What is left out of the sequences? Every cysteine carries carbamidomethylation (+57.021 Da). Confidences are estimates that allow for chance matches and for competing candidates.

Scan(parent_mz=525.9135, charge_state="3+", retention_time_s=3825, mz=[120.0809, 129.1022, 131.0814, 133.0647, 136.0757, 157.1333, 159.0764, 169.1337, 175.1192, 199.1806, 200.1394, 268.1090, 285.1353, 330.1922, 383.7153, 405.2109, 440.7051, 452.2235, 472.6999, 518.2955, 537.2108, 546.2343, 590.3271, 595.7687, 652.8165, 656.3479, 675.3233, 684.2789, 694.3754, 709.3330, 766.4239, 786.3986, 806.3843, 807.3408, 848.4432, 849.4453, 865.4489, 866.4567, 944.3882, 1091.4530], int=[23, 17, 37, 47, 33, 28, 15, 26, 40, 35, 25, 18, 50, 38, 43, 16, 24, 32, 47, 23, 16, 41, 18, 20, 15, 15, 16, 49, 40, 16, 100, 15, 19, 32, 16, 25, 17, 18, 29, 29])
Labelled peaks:
mz,ion
120.08,imm. F
131.08,a2+
159.08,b2+
175.12,y1+
472.70,y7++
546.23,y8++
595.77,y9++
709.33,y11++
807.34,y6+
944.39,y7+
1091.45,y8+
Sequences that fit:
  SANIVFHDCDLER: 99%
Modifications: only the fixed ones; Calculated mass: 1574.7147 Da; Precursor error: +2.5 ppm; Matched intensity: 28%; Backbone bonds with an ion: 6 of 12; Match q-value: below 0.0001; Species: Mycobacterium tuberculosis

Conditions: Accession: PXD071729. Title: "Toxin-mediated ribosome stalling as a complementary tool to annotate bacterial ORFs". In terms of species, the sample is from Mycobacterium tuberculosis H37Rv. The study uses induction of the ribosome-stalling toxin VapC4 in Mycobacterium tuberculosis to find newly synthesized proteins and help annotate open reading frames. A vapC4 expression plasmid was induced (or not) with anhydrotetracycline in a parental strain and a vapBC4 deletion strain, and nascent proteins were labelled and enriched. The enzyme used for digestion was trypsin. Data were collected on Orbitrap Eclipse.